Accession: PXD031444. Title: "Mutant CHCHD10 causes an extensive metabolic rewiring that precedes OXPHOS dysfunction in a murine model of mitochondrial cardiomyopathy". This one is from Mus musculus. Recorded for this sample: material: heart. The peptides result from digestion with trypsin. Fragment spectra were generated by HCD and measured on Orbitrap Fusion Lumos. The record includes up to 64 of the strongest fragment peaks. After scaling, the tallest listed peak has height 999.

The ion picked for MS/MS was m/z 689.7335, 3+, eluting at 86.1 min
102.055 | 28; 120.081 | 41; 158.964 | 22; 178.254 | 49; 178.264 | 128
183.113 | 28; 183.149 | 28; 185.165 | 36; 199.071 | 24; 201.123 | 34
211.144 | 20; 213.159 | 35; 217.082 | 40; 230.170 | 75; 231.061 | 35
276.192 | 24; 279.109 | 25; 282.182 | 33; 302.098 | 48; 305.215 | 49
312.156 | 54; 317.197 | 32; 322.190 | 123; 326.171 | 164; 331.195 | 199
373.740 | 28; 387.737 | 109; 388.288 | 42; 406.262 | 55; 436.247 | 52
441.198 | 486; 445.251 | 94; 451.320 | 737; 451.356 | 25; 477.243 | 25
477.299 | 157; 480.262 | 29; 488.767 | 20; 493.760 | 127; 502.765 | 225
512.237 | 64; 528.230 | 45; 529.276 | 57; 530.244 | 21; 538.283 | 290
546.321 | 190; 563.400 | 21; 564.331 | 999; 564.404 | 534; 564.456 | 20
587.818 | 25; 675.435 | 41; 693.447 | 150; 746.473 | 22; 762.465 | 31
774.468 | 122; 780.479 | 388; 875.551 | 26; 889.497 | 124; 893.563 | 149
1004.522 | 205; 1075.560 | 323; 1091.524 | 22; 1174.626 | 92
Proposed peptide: (+304.21)-TASPLDDAVLSELK(+304.21), 99%
Modifications: a TMTpro tag on the N-terminus and a TMTpro tag on K14
Molecular formula: C79[13C]14H157N17[15N]4O30
Mass error: +1.5 ppm
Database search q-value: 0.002
Source protein: ATP synthase peripheral stalk subunit OSCP, mitochondrial (Atp5po, Q9DB20)
Species: Mus musculus
Observed mass: 2066.179 Da
Peptide ends: one end was not made by the enzyme
Stretches of unproven order: P4-L5
Labelled peaks: 102.055 is immonium E, 183.113 is int LS-H2O, 183.149 is int PL-CO, 185.165 is int VL-CO, 199.071 is int SE-H2O, 201.123 is int LS, 211.144 is int PL, 213.159 is int VL, 217.082 is int SE, 231.061 is int DD, 302.098 is int DDA, 305.215 is whole tag, 326.171 is int PLD, 406.262 is b1, 441.198 is int PLDD, 451.320 is y1, 477.299 is b2, 512.237 is int PLDDA, 546.321 is b3-H2O, 564.331 is b3, 564.404 is y2, 675.435 is y3-H2O, 693.447 is y3, 746.473 is a5, 762.465 is y4-H2O, 774.468 is b5, 780.479 is y4, 875.551 is y5-H2O, 889.497 is b6, 893.563 is y5, 1004.522 is b7, 1075.560 is b8, 1174.626 is b9